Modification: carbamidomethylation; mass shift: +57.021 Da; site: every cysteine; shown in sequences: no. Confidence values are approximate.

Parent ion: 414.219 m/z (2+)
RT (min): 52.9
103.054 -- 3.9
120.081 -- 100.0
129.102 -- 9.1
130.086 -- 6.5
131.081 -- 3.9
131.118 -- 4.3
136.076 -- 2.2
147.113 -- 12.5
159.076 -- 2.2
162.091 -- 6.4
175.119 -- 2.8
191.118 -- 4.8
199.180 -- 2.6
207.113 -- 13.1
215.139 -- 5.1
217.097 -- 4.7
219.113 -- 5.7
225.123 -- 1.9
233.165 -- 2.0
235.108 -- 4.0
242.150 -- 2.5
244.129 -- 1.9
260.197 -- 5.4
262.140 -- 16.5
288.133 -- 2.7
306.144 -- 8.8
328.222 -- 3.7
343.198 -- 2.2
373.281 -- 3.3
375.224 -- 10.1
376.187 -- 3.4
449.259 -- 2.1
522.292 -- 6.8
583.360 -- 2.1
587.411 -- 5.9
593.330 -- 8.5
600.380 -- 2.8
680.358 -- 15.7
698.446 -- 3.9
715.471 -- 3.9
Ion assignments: 147.113: y1, 262.140: y2, 375.224: y3, 522.292: y4, 593.330: y5, 680.358: y6, 235.108: b2, 306.144: b3, 129.102: y1-H2O, 130.086: y1-NH3, 244.129: y2-H2O, 217.097: b2-H2O, 288.133: b3-H2O, 207.113: a2, 131.081: internal-SA-CO, 159.076: internal-SA, 191.118: internal-AF-CO, 219.113: internal-AF, 376.187: internal-FLD, 120.081: imm. F
Candidates, best first:
* FSAFLDK (99%)
Mods: none | Formula: C40H58N8O11 | Theoretical neutral mass: 826.4225 Da | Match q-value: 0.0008 | Protein match: Isoform 2 of UDP-N-acetylglucosamine transferase subunit ALG13 (ALG13, Q9NP73-2) | Protein's organism: Homo sapiens

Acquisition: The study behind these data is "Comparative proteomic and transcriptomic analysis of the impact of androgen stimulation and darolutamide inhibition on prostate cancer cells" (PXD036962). The analysed material came from Homo sapiens. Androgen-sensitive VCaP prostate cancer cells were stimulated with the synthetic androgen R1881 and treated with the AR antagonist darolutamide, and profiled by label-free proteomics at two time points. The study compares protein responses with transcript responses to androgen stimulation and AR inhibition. The sample: strain: VCaP; material: prostate cancer cell line. The protease here was trypsin. Acquired on Q Exactive Plus with HCD.